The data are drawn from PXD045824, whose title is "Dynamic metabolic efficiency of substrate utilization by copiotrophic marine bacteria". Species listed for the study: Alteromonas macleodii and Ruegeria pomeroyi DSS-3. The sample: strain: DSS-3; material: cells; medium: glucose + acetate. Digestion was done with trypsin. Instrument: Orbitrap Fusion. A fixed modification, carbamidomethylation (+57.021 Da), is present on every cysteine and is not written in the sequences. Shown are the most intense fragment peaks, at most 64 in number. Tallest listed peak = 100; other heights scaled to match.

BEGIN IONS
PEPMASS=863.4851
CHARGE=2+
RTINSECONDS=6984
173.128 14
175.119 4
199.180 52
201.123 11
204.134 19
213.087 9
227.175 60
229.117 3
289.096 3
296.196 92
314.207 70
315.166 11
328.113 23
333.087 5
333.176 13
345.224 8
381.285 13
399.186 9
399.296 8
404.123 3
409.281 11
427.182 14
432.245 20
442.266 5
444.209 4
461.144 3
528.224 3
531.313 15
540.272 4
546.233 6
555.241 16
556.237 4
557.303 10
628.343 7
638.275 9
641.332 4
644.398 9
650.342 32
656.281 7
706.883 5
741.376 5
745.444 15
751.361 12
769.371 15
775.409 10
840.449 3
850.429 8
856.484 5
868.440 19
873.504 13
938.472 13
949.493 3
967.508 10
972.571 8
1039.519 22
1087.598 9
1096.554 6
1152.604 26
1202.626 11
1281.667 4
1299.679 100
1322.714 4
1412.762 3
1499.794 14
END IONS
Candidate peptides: {"LLSLPDDVQTLVVEGK": "99%"}
Molecular formula: C77H132N18O26; Calculated mass: 1724.9560 Da; Precursor mass error: -0.2 ppm; Intensity explained: 73%; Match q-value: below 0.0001; Species: Ruegeria pomeroyi; Neutral mass: 1724.956 Da; Residues whose order the peaks leave open: G15-K16
Peak annotations: y2 +GK 204.13, y3 +E 333.18, y4 +V 432.25, y5 +V 531.31, y6 +L 644.40, y7 +T 745.44, y8 +Q 873.50, y9 +V 972.57, y10 +D 1087.60, y11 +D 1202.63, y12 +P 1299.68, y12++ 650.34, y13 +L 1412.76, y13++ 706.88, y14 +S 1499.79, b2 +LL 227.18, b3 +S 314.21, y3-H2O 315.17, y8-NH3 856.48, y12-H2O 1281.67, y12-H2O++ 641.33, b3-H2O 296.20, b4-H2O 409.28, a2 199.18, int. LS-CO 173.13, int. LS 201.12, int. PD 213.09, int. VE 229.12, int. PDD 328.11, int. PDDV 427.18, int. VQTL 442.27, int. DVQT 444.21, int. PDDVQ 555.24
Another precursor seems to contribute: AGCDGILTYFAPDVAR (2+, m/z 863.42): y1 175.12, b3 289.10, y3 345.22, b4 404.12, b5 461.14, y5 557.30, y6 628.34, y7 775.41, y8 938.47, y9 1039.52, y10 1152.60, y12 1322.71